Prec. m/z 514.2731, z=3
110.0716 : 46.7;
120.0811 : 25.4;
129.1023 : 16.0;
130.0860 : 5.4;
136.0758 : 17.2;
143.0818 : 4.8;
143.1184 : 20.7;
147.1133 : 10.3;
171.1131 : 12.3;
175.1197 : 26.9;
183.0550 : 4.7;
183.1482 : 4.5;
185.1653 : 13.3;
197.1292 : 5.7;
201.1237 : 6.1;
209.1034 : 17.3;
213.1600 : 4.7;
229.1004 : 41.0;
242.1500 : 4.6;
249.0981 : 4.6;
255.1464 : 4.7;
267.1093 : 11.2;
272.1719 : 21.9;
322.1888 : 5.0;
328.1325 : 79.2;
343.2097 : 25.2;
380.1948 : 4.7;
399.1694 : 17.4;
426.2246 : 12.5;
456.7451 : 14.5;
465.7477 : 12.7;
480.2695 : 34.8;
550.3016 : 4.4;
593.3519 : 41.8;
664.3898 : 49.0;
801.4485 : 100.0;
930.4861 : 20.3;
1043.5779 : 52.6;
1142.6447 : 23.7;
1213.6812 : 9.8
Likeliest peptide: C[Pyro-carbamidomethyl]LAAVLEHALHAPR
Posterior probability: 0.70
Other contenders: something else (confidence 0.30)
Neutral mass: 1539.797 Da
What each peak is:
110.0716 : 46.7 H immonium;
120.0811 : 25.4 ?;
129.1023 : 16.0 ?;
130.0860 : 5.4 ?;
136.0758 : 17.2 ?;
143.0818 : 4.8 int(AA);
143.1184 : 20.7 int(AV-CO);
147.1133 : 10.3 ?;
171.1131 : 12.3 int(AV);
175.1197 : 26.9 y1;
183.0550 : 4.7 ?;
183.1482 : 4.5 ?;
185.1653 : 13.3 int(VL-CO);
197.1292 : 5.7 ?;
201.1237 : 6.1 ?;
209.1034 : 17.3 int(HA);
213.1600 : 4.7 int(VL);
229.1004 : 41.0 a2;
242.1500 : 4.6 int(AAV);
249.0981 : 4.6 int(EH-H2O);
255.1464 : 4.7 y2-NH3;
267.1093 : 11.2 int(EH);
272.1719 : 21.9 y2;
322.1888 : 5.0 int(HAL);
328.1325 : 79.2 b3;
343.2097 : 25.2 y3;
380.1948 : 4.7 int(LEH);
399.1694 : 17.4 b4;
426.2246 : 12.5 ?;
456.7451 : 14.5 y8-H2O^2;
465.7477 : 12.7 y8^2;
480.2695 : 34.8 y4;
550.3016 : 4.4 ?;
593.3519 : 41.8 y5;
664.3898 : 49.0 y6;
801.4485 : 100.0 y7;
930.4861 : 20.3 y8;
1043.5779 : 52.6 y9;
1142.6447 : 23.7 y10;
1213.6812 : 9.8 y11

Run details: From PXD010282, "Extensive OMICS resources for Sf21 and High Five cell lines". The study's record names Spodoptera frugiperda and Trichoplusia ni. Conditions of this sample: strain: Sf21; material: cells; extract: tryptic peptides, high pH reversed-phase prefractionated; method: MaxQuant Andromeda peak list, HCD FTMS. The proteins had been digested by trypsin. Fragment peaks have been charge-reduced to 1+ wherever their charge could be determined.